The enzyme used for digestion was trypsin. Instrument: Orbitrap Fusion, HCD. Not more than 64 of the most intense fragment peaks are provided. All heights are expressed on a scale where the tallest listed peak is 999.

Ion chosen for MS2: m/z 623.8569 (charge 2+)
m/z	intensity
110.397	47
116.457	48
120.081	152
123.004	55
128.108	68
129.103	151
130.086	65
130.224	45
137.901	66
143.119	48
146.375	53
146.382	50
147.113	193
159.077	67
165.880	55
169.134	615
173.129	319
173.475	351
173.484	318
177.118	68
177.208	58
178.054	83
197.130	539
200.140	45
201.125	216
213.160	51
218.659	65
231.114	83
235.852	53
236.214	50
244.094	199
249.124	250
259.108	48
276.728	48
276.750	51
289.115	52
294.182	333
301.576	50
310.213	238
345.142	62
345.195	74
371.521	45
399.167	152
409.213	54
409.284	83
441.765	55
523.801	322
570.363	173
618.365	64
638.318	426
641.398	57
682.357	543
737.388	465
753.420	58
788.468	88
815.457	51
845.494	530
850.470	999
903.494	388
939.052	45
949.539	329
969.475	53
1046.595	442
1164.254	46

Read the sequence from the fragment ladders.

Given a precursor m/z of 623.8569 and a charge of 2+, the neutral mass equals 1245.699 Da.

y ladder from the C-terminus, baseline water + proton = 19.018:
y1 147.113: +128.095 = K
y2 294.182: +147.069 = F
y3 409.213: +115.031 = D
y5 638.318: +229.105 = a mass that would fit Q + T
y6 737.388: +99.070 = V
y7 850.470: +113.082 = L/I
y8 949.539: +99.069 = V
y9 1046.595: +97.056 = P
MH+ minus the last y ion: 200.11 = a mass that would fit L/I + S, or T + V

Combined: <gap 200.11>PVLV<gap 229.105>DFK. These steps give only the mass of each gap. L = Leu or Ile.

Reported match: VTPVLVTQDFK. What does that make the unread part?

200.11 Da is VT, whose residues add up to 200.116.
229.105 Da is TQ, whose residues add up to 229.106.
Calculated mass 1245.697 Da; observed 1245.699 Da.

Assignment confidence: 0.99
Fragment assignments:
120.081 → Imm-F
129.103 → y1-H2O
130.086 → y1-NH3
147.113 → y1
173.129 → a2
201.125 → b2
294.182 → y2
310.213 → int PVL
345.142 → int TQD
409.213 → y3
409.284 → int PVLV
523.801 → y9²⁺
638.318 → y5
737.388 → y6
850.470 → y7
949.539 → y8
1046.595 → y9
Likely interfering peptide: SSNIGFAGPGVIK, 2+, precursor 623.84. Ions: b3 289.115, y6 570.363, y7 641.398, y8 788.468, y9 845.494